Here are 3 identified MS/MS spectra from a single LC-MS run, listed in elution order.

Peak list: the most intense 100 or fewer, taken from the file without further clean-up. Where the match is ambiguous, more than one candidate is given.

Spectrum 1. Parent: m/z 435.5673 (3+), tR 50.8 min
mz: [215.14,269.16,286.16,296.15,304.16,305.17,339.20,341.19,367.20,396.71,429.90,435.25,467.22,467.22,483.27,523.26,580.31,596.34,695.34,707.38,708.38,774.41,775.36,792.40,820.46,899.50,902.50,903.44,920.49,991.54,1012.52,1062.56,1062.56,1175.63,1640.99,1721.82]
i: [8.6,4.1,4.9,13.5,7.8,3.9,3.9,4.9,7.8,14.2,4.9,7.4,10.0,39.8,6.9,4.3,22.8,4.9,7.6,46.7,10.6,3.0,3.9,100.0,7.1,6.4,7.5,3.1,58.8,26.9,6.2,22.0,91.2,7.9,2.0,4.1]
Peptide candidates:
1. ELAAKPDIYER: 0.99
Precursor mass error: +2.2 ppm; Bond coverage: 9 of 10; Residues the ladder does not order: E10-R11
Matched peaks:
* 792.40 = y6
* 920.49 = y7
* 707.38 = b7-H2O
* 467.22 = y3
* 991.54 = y8
* 580.31 = y4
* 1062.56 = y9
* 296.15 = b3-H2O
* 708.38 = b7-H2O isotope
* 215.14 = a2
* 1175.63 = y10
* 304.16 = y2
* 367.20 = b4-H2O
* 695.34 = y5
* 820.46 = b8-H2O
* 286.16 = y2-H2O
* 429.90 = precursor-NH3^3
* 775.36 = y6-NH3
* 903.44 = y7-NH3

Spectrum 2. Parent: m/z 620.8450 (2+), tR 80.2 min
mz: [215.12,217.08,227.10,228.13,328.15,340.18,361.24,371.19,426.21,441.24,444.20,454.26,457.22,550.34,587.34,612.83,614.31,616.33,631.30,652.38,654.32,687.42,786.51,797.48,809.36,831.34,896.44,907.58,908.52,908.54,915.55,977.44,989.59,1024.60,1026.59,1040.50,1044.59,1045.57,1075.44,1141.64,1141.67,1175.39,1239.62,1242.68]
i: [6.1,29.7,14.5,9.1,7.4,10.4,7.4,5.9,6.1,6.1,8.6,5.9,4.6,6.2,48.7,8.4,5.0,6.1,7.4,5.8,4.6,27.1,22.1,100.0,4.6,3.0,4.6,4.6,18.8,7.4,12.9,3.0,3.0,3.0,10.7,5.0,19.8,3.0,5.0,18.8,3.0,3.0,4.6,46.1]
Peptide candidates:
1. TDVQPIPEITK: 0.90
Precursor mass error: +3.5 ppm; Bond coverage: 4 of 10; Residues the ladder does not order: T1-D2, V3-Q4, P5-I6, P7-E8, I9-K11
Matched peaks:
* 797.48 = y7
* 587.34 = y5
* 217.08 = b2
* 908.52 = y8-NH3
* 340.18 = internal IPE
* 228.13 = internal VQ
* 444.20 = b4
* 361.24 = y3
* 426.21 = b4-H2O
* 454.26 = y8-H2O^2
* 1024.60 = y9

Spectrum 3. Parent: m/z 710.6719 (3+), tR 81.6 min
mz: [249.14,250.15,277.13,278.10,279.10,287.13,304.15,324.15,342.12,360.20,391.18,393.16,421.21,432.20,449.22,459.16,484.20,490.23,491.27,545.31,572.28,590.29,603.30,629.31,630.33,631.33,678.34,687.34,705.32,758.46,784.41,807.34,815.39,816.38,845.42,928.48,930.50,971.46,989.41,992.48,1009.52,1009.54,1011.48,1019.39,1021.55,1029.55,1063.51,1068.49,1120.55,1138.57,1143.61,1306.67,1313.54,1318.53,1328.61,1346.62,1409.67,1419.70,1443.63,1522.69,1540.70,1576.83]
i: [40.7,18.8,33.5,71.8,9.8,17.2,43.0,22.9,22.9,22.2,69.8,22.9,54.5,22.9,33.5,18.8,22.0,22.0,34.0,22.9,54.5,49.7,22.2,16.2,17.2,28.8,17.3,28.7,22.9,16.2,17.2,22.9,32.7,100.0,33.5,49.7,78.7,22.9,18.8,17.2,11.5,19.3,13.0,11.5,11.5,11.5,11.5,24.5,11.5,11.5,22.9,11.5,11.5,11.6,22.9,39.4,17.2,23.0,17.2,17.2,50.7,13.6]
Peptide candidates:
1. LYGGAGAPPPEGAEETEKDEL: 0.90
Precursor mass error: +6.5 ppm; Bond coverage: 5 of 20; Species: Xenopus laevis; Residues the ladder does not order: L1-A7, P10-A13, E15-L21
Matched peaks:
* 421.21 = internal PPPE
* 572.28 = b7-H2O
* 1540.70 = y14
* 590.29 = b7
* 1346.62 = y12
* 687.34 = b8
* 432.20 = y7^2
* 1328.61 = y12-H2O
* 784.41 = b9
* 992.48 = b11-H2O
* 1443.63 = y13
* 1522.69 = y14-H2O
* 1120.55 = b13-H2O
* 1138.57 = b13

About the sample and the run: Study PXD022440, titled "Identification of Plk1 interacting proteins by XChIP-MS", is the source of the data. Sample: Xenopus laevis. Enzyme used for proteolysis: trypsin. The instrument in this experiment was TripleTOF 4600.